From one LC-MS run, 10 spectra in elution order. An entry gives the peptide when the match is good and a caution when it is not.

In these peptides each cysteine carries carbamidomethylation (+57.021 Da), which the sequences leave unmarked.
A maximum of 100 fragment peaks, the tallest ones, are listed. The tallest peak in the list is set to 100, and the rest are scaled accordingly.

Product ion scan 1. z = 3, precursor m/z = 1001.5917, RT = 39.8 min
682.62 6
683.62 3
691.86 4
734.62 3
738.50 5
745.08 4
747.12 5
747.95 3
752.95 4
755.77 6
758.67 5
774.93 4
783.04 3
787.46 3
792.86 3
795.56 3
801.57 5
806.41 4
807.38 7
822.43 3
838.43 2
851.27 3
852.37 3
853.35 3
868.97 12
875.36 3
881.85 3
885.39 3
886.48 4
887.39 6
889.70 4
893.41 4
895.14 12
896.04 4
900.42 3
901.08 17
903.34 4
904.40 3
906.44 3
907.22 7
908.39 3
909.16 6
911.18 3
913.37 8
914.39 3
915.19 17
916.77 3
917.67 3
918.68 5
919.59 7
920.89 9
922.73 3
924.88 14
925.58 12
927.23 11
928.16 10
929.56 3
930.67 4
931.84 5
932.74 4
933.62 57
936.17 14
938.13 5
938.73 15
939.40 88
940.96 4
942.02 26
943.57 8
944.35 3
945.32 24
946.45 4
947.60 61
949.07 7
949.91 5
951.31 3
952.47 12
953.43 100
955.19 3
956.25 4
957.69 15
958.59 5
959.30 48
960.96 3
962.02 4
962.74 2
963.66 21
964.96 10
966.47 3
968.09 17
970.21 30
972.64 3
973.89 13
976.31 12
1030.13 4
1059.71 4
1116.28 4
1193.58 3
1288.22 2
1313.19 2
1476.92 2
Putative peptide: DVIKEKRNQRPEVRAAARAAALKQRK
How sure: 60%
Competing matches: another sequence or form - 40%
Observed mass: 3001.753 Da
Fragment annotation: 868.97 [y16^2]; 963.66 [y25^3]; 901.08 [b24^3]

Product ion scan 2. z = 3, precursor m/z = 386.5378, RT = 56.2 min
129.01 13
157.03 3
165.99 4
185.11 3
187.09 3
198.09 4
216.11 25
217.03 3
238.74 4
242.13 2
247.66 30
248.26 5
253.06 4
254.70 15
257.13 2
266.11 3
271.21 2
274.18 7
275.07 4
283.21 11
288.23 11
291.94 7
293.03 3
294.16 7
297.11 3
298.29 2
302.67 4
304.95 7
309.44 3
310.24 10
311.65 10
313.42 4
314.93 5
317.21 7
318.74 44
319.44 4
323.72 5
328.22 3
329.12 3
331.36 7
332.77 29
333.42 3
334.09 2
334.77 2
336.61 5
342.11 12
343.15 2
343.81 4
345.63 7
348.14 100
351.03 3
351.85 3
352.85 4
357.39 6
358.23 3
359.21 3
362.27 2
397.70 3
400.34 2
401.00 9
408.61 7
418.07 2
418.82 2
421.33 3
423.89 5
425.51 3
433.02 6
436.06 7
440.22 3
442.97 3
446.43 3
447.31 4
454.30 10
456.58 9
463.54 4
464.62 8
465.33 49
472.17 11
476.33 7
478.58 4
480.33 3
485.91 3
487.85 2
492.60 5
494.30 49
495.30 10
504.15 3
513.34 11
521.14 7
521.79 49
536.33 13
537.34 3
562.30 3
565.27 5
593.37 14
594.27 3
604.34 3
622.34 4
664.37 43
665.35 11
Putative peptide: DVHALGALSKM[Oxidation]
How sure: 99%
Precursor mass error: +0.5 ppm | Species: Schizosaccharomyces pombe | Observed mass: 1156.592 Da
Fragment annotation: 294.16 [y2]; 494.30 [y4]; 247.66 [y4^2]; 283.21 [y5^2]; 622.34 [y6]; 311.65 [y6^2]; 472.17 [y9^2]; 521.79 [y10^2]; 536.33 [b5]; 593.37 [b6]; 664.37 [b7]; 332.77 [b7^2]; 288.23 [b6-18^2]; 495.30 [y4 13C]; 537.34 [b5 13C]; 594.27 [b6 13C]; 665.35 [b7 13C]

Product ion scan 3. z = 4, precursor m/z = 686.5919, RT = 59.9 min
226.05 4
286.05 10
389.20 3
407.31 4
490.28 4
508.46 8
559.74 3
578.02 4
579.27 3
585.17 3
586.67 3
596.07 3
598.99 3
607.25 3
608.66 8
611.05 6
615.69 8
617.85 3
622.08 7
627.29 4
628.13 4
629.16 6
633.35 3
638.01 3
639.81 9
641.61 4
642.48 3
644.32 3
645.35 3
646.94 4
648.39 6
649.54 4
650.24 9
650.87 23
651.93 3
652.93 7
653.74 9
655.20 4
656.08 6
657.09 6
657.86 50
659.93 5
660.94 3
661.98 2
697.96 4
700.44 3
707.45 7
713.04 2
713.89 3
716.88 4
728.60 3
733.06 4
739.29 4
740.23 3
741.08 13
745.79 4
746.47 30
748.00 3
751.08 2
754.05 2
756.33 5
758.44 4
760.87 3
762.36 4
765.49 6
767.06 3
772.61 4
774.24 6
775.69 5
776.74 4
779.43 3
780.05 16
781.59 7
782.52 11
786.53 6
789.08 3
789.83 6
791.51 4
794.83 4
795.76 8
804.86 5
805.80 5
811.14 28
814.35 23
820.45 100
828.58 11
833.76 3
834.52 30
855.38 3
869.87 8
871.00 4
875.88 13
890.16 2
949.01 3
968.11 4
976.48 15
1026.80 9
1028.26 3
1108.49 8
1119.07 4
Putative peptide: DKYTPDKANEAEKVFGANDRAHPAV
How sure: 99%
Precursor mass error: +0.9 ppm | Species: Schizosaccharomyces pombe | Observed mass: 2742.338 Da
Fragment annotation: 286.05 [y3]; 650.24 [y6]; 765.49 [y7]; 780.05 [y22^3]; 834.52 [y23^3]; 407.31 [b3]; 820.45 [b22^3]; 782.52 [y15-18^2]

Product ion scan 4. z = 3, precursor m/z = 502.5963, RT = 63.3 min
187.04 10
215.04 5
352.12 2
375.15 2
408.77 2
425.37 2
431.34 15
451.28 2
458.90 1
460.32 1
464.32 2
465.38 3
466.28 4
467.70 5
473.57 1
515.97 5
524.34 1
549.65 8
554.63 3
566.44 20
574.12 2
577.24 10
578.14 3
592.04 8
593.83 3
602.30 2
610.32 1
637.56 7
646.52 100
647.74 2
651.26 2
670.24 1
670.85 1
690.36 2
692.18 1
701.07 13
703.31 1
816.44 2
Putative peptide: DVCTARIISREVS
How sure: 99%
Precursor mass error: +0.2 ppm | Species: Schizosaccharomyces pombe | Observed mass: 1504.767 Da
Fragment annotation: 577.24 [y5]; 690.36 [y6]; 515.97 [y9^2]; 566.44 [y10^2]; 646.52 [y11^2]; 431.34 [y11^3]; 464.32 [y12^3]; 215.04 [b2]; 465.38 [b8^2]; 701.07 [b12^2]; 467.70 [b12^3]; 187.04 [a2 or y2-18]; 578.14 [y5 13C]

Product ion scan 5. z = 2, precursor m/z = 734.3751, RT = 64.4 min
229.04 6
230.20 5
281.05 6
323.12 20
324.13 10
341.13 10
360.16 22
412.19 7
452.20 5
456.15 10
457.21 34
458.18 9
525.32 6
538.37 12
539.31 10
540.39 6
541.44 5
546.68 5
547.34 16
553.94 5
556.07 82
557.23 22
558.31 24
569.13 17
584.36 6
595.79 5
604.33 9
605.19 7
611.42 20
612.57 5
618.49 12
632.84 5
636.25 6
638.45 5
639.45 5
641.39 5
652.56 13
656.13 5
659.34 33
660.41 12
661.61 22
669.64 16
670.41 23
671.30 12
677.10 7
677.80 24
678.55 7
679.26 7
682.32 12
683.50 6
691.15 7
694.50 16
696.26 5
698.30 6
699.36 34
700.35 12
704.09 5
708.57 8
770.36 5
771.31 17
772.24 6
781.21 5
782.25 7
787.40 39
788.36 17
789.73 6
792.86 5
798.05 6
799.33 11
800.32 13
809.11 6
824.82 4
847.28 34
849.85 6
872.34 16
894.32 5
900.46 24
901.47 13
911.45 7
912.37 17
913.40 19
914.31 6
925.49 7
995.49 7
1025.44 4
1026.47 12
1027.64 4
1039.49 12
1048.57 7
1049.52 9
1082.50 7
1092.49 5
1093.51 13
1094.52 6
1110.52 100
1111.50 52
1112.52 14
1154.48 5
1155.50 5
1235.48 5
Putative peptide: DAQKLLELHGESQ
How sure: 99%
Precursor mass error: -0.6 ppm | Observed mass: 1466.736 Da
Fragment annotation: 670.41 [y6]; 799.33 [y7]; 912.37 [y8]; 457.21 [y8^2]; 1025.44 [y9]; 556.07 [b5]; 911.45 [b8]; 1048.57 [b9]; 782.25 [y7-17]; 538.37 [b5-18]; 671.30 [y6 13C]

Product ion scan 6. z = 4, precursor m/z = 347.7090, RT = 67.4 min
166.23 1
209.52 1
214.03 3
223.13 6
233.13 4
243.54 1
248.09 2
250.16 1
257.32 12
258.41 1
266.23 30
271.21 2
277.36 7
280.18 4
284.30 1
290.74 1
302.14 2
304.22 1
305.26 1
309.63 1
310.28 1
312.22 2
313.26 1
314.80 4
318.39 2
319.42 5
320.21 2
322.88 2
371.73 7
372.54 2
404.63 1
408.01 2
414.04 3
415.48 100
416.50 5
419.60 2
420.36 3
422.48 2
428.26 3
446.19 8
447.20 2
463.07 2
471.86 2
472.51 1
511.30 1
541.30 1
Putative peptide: DKDSLSAVKKLAL
How sure: 90%
Precursor mass error: -1.0 ppm | Species: Schizosaccharomyces pombe | Observed mass: 1386.807 Da
Fragment annotation: 371.73 [y7^2]; 415.48 [y8^2]; 471.86 [y9^2]; 446.19 [b4]; 428.26 [b4-18]; 447.20 [b4 13C]

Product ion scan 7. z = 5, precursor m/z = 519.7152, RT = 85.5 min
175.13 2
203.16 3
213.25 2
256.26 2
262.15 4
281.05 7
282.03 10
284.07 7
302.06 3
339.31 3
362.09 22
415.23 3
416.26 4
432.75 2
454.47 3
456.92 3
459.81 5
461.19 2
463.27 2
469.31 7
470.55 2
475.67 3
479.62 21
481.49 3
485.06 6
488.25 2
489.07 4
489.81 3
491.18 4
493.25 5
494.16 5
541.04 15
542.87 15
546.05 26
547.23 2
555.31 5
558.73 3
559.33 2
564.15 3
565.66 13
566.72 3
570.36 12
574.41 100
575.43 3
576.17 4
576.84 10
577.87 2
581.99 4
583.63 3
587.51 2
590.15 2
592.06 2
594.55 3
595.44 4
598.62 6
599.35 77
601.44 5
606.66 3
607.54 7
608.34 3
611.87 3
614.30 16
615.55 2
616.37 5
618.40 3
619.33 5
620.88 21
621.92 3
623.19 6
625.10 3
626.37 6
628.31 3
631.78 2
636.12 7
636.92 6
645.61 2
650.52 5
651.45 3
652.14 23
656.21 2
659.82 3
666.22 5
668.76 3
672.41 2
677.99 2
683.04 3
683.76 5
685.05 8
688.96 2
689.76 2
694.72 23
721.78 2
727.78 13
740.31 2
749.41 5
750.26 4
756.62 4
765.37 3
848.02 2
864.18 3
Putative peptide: DSVLVKIITKEGVETRIIPLKKD
How sure: 99%
Precursor mass error: -0.9 ppm | Species: Schizosaccharomyces pombe | Observed mass: 2593.540 Da
Fragment annotation: 262.15 [y2]; 652.14 [y17^3]; 694.72 [y18^3]; 727.78 [y19^3]; 203.16 [b2]; 302.06 [b3]; 415.23 [b4]

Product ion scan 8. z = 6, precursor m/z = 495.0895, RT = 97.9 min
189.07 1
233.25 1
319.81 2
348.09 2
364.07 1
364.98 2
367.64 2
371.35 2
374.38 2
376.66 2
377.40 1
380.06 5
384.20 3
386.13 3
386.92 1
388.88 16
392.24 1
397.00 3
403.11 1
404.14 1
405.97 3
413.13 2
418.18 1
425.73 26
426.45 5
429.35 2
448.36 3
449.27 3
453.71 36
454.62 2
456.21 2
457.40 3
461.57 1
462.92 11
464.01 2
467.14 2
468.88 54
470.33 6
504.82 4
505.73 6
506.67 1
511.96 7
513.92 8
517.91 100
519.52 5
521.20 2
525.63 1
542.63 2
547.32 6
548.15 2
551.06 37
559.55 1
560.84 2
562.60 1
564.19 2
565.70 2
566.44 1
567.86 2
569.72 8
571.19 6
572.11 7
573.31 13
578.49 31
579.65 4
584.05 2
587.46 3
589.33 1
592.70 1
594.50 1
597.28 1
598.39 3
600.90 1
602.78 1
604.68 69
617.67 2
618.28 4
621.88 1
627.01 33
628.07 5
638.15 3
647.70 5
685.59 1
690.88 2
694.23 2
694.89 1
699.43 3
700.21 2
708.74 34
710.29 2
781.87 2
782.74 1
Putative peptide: DTSTRTHNLEPYFESFINNLRRRV
How sure: 98%
Precursor mass error: -0.7 ppm | Species: Homo sapiens | Observed mass: 2964.493 Da
Fragment annotation: 517.91 [y12^3]; 604.68 [y14^3]; 513.92 [b9^2]; 578.49 [b10^2]; 627.01 [b11^2]; 708.74 [b12^2]

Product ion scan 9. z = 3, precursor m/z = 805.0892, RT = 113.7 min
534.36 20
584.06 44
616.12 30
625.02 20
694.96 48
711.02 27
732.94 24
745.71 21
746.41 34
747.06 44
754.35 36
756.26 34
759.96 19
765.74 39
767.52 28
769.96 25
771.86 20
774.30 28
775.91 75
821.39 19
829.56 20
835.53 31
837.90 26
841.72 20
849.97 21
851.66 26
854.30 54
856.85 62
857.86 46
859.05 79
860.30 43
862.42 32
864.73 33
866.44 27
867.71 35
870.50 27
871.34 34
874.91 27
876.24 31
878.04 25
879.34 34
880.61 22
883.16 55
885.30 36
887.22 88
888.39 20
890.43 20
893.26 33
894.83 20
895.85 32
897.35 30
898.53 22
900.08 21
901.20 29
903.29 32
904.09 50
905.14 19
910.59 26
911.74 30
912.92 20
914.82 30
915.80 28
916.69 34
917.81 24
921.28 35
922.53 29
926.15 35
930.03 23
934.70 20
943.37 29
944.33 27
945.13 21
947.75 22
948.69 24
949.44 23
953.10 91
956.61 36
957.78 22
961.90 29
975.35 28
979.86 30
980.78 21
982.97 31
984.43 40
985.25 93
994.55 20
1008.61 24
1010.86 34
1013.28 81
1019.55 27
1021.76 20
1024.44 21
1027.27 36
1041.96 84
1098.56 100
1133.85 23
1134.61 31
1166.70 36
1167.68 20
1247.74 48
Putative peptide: DMLGRVFNGSGLPIDKGPNLLAE
How sure: 99%
Precursor mass error: -0.6 ppm | Species: Schizosaccharomyces pombe | Observed mass: 2412.246 Da
Fragment annotation: 841.72 [y8]; 956.61 [y9]; 1166.70 [y11]; 584.06 [y11^2]; 921.28 [y18^2]; 1134.61 [b11]; 1247.74 [b12]; 985.25 [b19^2]; 1041.96 [b20^2]; 1098.56 [b21^2]; 1133.85 [b22^2]; 957.78 [y9 13C]; 1167.68 [y11 13C]

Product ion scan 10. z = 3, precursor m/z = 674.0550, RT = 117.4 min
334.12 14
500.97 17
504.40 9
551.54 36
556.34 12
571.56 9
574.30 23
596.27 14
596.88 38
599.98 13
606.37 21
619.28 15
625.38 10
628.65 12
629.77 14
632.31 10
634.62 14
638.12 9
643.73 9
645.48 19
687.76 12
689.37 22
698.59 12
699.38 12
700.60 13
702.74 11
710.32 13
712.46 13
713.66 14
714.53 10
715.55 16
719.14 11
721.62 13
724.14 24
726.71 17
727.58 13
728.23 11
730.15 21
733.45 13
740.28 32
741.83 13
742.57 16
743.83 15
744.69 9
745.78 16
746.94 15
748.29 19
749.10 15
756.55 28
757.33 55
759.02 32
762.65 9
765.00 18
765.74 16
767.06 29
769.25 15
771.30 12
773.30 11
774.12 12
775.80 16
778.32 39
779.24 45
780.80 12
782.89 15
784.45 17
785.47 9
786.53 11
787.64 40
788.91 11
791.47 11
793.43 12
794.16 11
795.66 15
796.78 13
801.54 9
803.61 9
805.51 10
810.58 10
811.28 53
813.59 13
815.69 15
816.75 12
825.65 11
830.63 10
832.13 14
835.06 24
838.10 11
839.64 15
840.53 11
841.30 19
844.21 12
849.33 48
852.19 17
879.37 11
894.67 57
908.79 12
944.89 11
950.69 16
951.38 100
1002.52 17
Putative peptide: DAFLGGIKLSPSFIVNKLT
How sure: 99%
Precursor mass error: +1.3 ppm | Species: Schizosaccharomyces pombe | Observed mass: 2019.143 Da
Fragment annotation: 574.30 [y5]; 759.02 [y14^2]; 787.64 [y15^2]; 844.21 [y16^2]; 334.12 [b3]; 1002.52 [b10]; 724.14 [b14^2]; 830.63 [b16^2]; 894.67 [b17^2]; 596.88 [b17^3]; 951.38 [b18^2]

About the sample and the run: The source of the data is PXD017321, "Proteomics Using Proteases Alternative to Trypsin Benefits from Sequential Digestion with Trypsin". The sample was prepared from Schizosaccharomyces pombe OY26. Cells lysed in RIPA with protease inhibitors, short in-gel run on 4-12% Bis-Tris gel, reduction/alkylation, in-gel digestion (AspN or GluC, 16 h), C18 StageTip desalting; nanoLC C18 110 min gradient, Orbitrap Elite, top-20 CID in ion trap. Sample conditions: strain: oy26; material: whole cell lysate; extract: in-gel digest with AspN. The protein sample was treated with Asp-N for digestion. Fragment spectra were generated by CID and measured on LTQ Orbitrap Elite. Fragments were measured at unit resolution, so match them within 0.5 m/z.